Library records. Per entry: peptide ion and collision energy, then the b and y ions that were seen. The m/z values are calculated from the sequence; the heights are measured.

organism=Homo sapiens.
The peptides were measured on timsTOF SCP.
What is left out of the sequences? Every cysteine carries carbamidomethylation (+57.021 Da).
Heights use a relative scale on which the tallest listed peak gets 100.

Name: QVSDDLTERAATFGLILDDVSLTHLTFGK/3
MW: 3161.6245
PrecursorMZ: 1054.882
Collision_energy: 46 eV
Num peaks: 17
502.282 56 y9^2
565.334 48 y5
609.330 48 y11^2
644.312 60 b12^2
702.393 55 y6
723.385 34 y13^2
746.357 74 b14^2
759.352 51 b7
802.899 100 b15^2
803.441 35 y7
836.469 38 y15^2
1003.557 32 y9
1044.496 23 b9
1080.545 44 b20^2
1102.625 32 y10
1186.570 35 b11
1445.763 16 y13

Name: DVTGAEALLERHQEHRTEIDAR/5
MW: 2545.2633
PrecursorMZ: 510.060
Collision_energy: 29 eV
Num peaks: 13
246.156 97 y2
316.150 69 b3
361.183 64 y3
474.267 37 y4
499.262 83 y8^2
578.304 18 b11^2
627.813 92 y10^2
644.289 100 b7
696.342 87 y11^2
838.914 41 y13^2
860.458 65 y7
870.457 67 b9
921.964 99 b16^2

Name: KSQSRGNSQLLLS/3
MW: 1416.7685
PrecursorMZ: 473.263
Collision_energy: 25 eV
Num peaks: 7
423.215 36 b8^2
487.244 65 b9^2
543.786 100 b10^2
587.326 34 b5
600.328 53 b11^2
656.870 47 b12^2
1086.565 14 b10

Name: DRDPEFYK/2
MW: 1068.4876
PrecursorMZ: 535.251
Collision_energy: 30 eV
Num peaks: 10
310.176 26 y2
387.162 25 b3
457.245 34 y3
484.215 23 b4
586.287 34 y4
613.258 71 b5
683.340 100 y5
760.326 95 b6
798.367 26 y6
923.389 18 b7